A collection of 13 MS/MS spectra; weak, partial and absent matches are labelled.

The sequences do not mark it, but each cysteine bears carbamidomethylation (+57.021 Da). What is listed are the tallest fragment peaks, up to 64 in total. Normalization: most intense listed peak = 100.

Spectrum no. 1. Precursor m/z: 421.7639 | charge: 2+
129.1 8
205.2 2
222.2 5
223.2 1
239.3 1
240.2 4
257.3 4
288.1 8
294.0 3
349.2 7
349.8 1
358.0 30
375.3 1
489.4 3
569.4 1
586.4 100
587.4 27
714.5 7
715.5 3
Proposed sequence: KKPNLSR
Assignment confidence: confident, 99%
Molecular formula: C36H67N13O10 | Species: Homo sapiens
Identified fragments:
239.3 b2-H2O+
240.2 b2-NH3+
257.3 b2+
294.0 y5++
358.0 y6++
375.3 y3+
489.4 y4+
569.4 y5-NH3+
586.4 y5+
587.4 y5+ iso1
714.5 y6+
715.5 y6+ iso1

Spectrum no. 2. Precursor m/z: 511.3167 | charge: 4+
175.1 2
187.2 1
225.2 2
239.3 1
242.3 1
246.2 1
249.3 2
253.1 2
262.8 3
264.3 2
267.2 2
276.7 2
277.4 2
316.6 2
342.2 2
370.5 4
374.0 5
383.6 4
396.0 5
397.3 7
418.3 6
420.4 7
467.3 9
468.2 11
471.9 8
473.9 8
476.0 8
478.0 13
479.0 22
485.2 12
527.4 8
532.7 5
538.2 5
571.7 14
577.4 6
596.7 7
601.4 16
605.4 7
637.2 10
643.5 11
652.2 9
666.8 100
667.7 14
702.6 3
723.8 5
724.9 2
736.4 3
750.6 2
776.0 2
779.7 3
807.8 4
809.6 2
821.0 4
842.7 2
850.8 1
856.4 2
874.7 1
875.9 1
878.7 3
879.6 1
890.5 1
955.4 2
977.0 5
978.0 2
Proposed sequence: (ac)-AGLLALLGPAGRVGARVRPR
Assignment confidence: fairly confident, 90%
Molecular formula: C90H160N32O22 | Species: Homo sapiens
Identified fragments:
397.3 b4+
468.2 b5+
527.4 y4+

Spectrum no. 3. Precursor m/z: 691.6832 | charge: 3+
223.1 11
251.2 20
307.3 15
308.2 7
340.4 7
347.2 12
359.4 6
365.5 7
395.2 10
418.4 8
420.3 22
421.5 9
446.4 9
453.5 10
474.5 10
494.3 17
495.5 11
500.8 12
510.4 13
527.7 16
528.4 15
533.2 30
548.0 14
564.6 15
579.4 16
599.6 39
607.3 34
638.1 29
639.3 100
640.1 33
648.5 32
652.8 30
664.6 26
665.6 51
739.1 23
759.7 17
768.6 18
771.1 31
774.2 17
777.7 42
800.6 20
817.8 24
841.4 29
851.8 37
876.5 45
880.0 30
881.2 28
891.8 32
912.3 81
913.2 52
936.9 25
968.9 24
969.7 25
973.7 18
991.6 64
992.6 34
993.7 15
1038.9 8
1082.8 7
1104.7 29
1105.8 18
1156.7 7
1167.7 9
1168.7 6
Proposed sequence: HINELSM(ox)KIDVEDILCK
Assignment confidence: confident, 99%
Molecular formula: C88H149N23O30S2 | Species: Homo sapiens
Identified fragments:
251.2 b2+
307.3 y2+
365.5 b3+
420.3 y3+
494.3 b4+
527.7 y13+++
533.2 y4+ or b9-H2O++
599.6 b10++
607.3 b5+
648.5 y5+
771.1 b13++
777.7 y6+
841.4 b7+
876.5 y7+
912.3 y15++
968.9 y16++
969.7 b8+
991.6 y8+
992.6 y8+ iso1
1082.8 b9+
1104.7 y9+
1105.8 y9+ iso1

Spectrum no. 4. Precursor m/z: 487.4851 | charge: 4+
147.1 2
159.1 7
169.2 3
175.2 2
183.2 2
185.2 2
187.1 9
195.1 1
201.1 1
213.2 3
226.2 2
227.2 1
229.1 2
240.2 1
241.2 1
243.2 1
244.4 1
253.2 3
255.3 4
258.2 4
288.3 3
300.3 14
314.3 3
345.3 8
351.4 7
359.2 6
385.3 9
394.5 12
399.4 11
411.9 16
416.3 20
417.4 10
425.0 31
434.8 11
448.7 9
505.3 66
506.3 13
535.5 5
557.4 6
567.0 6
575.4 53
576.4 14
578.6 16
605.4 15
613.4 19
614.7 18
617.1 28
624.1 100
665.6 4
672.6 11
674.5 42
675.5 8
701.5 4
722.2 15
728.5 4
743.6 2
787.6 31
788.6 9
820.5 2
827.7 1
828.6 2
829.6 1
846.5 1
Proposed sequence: LSHSGEKPYSCPVCGLR
Assignment confidence: confident, 99%
Molecular formula: C82H131N25O26S2 | Species: Homo sapiens
Identified fragments:
175.2 y1+
183.2 b2-H2O+
213.2 b4++
253.2 y4++
288.3 y2+
345.3 y3+
351.4 y6++
416.3 b11+++
425.0 b4+
448.7 b12+++
505.3 y4+
506.3 y4+ iso1
614.7 b11-H2O++
624.1 b11++
672.6 b12++
701.5 y6+
722.2 b13++ or b7-NH3+

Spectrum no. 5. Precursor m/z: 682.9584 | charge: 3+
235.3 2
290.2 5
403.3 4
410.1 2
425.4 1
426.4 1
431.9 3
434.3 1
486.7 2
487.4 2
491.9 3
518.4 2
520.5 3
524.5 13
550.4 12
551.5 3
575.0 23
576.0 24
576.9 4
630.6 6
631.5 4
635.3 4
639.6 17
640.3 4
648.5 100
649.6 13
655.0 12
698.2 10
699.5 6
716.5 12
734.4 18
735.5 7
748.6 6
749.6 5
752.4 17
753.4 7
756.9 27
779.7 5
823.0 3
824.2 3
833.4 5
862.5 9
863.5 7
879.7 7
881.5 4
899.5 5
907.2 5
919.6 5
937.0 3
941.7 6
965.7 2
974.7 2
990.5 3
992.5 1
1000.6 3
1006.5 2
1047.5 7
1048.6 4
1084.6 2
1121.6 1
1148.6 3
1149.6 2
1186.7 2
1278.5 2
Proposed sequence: YSGESPMDDKSMAGLEDSK
Assignment confidence: fairly confident, 90%
Molecular formula: C83H131N21O35S2 | Species: Homo sapiens
Identified fragments:
290.2 b3-H2O+
491.9 b9++
524.5 b5+ or y10-H2O++
575.0 y16-H2O+++
639.6 y12-H2O++
648.5 y6+
649.6 y6+ iso1
734.4 b7-H2O+
735.5 b7-H2O+ iso1
752.4 b7+
753.4 b7+ iso1
919.6 y9-H2O+

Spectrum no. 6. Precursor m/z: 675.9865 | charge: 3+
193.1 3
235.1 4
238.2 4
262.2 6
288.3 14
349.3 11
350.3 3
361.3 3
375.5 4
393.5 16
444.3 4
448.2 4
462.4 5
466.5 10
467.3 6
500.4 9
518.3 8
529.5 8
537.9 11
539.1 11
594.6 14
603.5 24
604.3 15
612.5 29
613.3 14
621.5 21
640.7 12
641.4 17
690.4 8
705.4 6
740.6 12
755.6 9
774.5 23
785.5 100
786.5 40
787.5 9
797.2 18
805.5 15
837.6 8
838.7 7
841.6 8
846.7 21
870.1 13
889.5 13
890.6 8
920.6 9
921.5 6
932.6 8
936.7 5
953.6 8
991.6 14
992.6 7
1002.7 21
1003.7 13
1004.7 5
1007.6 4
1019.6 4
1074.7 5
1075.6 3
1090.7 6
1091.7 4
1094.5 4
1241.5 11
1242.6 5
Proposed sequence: GLPHWNSQSSM(ox)PSTPDLR
Assignment confidence: fairly confident, 90%
Molecular formula: C86H132N26O29S | Species: Homo sapiens
Identified fragments:
288.3 y2+
393.5 y7++
500.4 y4+
612.5 b11-H2O++
621.5 b11++
705.4 b6+
774.5 b7-H2O+
785.5 y7+
786.5 y7+ iso1
870.1 b16++
920.6 b8+
921.5 b8+ iso1
932.6 y8+
1007.6 b9+
1019.6 y9+
1094.5 b10+
1241.5 b11+
1242.6 b11+ iso1

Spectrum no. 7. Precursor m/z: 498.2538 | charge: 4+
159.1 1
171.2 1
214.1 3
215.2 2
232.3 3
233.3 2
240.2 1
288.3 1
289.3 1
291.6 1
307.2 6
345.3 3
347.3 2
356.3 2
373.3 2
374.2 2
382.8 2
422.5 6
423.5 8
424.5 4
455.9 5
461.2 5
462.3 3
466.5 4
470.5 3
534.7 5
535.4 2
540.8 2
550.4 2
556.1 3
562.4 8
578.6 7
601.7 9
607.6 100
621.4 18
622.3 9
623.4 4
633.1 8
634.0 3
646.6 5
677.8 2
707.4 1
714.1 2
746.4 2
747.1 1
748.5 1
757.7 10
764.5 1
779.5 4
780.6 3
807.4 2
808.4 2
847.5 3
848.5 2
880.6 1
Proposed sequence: GLSLQHIGRPHSGIDDCK
Assignment confidence: fairly confident, 90%
Molecular formula: C83H136N28O27S
Identified fragments:
307.2 y2+
601.7 y16-H2O+++ or y16-NH3+++
607.6 y16+++
621.4 y11++
677.8 y12++
746.4 y13++

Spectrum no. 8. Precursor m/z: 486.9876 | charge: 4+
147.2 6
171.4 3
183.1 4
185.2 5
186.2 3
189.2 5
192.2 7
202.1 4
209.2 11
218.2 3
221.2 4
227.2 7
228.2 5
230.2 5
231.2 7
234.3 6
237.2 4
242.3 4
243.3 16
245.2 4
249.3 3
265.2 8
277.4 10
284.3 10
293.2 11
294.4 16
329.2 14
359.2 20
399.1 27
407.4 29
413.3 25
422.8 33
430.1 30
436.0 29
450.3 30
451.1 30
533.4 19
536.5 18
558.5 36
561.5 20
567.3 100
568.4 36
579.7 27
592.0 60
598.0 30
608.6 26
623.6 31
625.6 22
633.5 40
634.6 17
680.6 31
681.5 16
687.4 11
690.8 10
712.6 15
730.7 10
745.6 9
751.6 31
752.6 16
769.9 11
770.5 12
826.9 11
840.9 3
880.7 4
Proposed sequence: AHM(ox)ESDKHLEALCLFK
Assignment confidence: confident, 99%
Molecular formula: C84H133N23O26S2 | Species: Homo sapiens
Identified fragments:
147.2 y1+
209.2 b2+
243.3 b4++
284.3 y4++
294.4 y2+
407.4 y3+
422.8 b11+++
533.4 b9++
567.3 y4+
568.4 y4+ iso1
598.0 b10++
625.6 y15+++
633.5 b11++
680.6 y5+
681.5 y5+ iso1
687.4 b6+ or y11++
751.6 y6+
752.6 y6+ iso1
769.9 b13++
880.7 y7+

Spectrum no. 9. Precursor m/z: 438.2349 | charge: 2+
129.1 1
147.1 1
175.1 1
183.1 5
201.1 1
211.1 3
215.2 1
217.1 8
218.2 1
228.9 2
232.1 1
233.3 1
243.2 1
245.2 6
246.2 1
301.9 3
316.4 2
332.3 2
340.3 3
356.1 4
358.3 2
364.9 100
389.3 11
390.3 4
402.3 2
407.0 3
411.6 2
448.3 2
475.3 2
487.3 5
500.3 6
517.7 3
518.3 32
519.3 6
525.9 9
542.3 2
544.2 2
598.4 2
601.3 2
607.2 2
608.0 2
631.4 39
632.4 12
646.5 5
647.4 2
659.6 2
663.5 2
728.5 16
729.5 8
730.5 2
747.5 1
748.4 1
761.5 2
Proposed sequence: FPIEGGQK
Assignment confidence: confident, 99%
Molecular formula: C40H62N10O12 | Species: Homo sapiens
Identified fragments:
217.1 a2+
245.2 b2+
340.3 b3-H2O+
358.3 b3+
364.9 y7++
389.3 y4+
390.3 y4+ iso1
487.3 b4+
500.3 y5-H2O+
518.3 y5+
519.3 y5+ iso1
631.4 y6+
632.4 y6+ iso1
728.5 y7+

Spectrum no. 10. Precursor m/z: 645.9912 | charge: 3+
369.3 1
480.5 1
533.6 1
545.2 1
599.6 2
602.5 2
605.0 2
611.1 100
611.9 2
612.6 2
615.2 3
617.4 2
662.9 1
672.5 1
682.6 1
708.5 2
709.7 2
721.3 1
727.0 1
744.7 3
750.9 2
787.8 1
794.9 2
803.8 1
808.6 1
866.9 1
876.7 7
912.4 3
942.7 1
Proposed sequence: LVAAQQQCNRRSFSDR
Assignment confidence: fairly confident, 90%
Molecular formula: C78H130N30O26S | Species: Homo sapiens
Identified fragments:
611.1 y5+
611.9 y5+ iso1
912.4 y15++

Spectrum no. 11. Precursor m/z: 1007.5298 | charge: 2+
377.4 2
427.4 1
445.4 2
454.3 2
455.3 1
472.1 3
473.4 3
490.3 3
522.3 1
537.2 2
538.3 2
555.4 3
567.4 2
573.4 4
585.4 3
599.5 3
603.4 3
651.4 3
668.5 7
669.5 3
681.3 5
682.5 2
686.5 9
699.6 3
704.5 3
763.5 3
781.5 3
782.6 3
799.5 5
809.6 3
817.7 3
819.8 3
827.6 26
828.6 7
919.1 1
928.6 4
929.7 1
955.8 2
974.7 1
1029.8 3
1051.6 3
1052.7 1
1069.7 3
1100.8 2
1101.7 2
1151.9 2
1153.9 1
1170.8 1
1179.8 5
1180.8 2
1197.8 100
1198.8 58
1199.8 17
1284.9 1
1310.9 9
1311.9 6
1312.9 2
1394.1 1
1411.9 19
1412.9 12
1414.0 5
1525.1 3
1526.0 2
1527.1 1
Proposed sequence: SSSDLITLPATTPPCPTKK
Assignment confidence: confident, 99%
Molecular formula: C87H148N22O30S | Species: Homo sapiens
Identified fragments:
473.4 y4+
490.3 b5+
585.4 b6-H2O+
599.5 y11++
603.4 b6+
686.5 b7-H2O+
704.5 b7+
799.5 b8-H2O+
809.6 y7-H2O+
817.7 b8+
819.8 y15++
827.6 y7+
828.6 y7+ iso1
928.6 y8+
929.7 y8+ iso1
1029.8 y9+
1100.8 y10+
1101.7 y10+ iso1
1179.8 y11-H2O+
1180.8 y11-H2O+ iso1
1197.8 y11+
1198.8 y11+ iso1
1310.9 y12+
1311.9 y12+ iso1
1411.9 y13+
1412.9 y13+ iso1
1525.1 y14+
1526.0 y14+ iso1

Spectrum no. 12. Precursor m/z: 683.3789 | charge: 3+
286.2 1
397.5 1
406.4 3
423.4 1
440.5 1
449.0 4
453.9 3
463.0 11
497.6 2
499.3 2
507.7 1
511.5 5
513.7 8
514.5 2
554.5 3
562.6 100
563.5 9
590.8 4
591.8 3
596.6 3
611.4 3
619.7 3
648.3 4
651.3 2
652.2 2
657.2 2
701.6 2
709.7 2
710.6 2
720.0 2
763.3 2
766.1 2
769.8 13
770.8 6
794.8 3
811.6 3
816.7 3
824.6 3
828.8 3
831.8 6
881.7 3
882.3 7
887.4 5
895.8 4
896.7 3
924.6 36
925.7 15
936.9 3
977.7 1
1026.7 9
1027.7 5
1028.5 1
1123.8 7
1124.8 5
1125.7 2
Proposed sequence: EEVPTPTLGSITIPRPQGR
Assignment confidence: doubtful, 25%
Identified fragments:
463.0 b9++ or y8++
562.6 b11++ or y10++
648.3 y12++
895.8 y17++
924.6 y8+ or b9+

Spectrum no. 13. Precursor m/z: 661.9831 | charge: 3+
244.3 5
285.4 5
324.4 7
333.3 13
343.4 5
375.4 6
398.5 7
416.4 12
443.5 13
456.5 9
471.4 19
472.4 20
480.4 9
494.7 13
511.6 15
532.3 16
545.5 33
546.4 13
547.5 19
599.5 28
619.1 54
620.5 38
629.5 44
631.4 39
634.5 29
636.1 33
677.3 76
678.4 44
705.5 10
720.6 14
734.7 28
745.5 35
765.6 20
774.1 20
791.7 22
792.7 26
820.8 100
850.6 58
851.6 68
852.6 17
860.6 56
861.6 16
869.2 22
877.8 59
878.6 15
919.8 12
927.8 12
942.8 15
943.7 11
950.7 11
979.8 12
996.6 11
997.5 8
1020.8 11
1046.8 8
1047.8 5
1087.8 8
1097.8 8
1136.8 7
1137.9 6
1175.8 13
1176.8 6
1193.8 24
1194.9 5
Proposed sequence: (ac)-STNGDDHQVKDSLEQLR
Assignment confidence: confident, 99%
Molecular formula: C80H130N26O33 | Species: Homo sapiens
Identified fragments:
398.5 y3-H2O+
416.4 y3+
494.7 y8++
545.5 y4+
546.4 y4+ iso1
547.5 y14+++
599.5 y10-H2O++
619.1 y16+++
620.5 b11++
677.3 y11++
720.6 b13++
734.7 y12++
745.5 y6+
820.8 y14++
860.6 y7+
861.6 y7+ iso1
877.8 y15++
996.6 b9+
997.5 b9+ iso1
1087.8 y9+

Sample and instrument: Organism(s): Homo sapiens. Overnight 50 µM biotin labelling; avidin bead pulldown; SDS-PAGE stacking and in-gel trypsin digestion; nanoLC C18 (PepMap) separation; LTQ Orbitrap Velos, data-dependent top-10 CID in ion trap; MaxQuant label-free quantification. Protein digestion was performed with trypsin. The mass spectrometer was LTQ Orbitrap Velos. Low-resolution MS/MS; allow 0.5 m/z on fragment masses.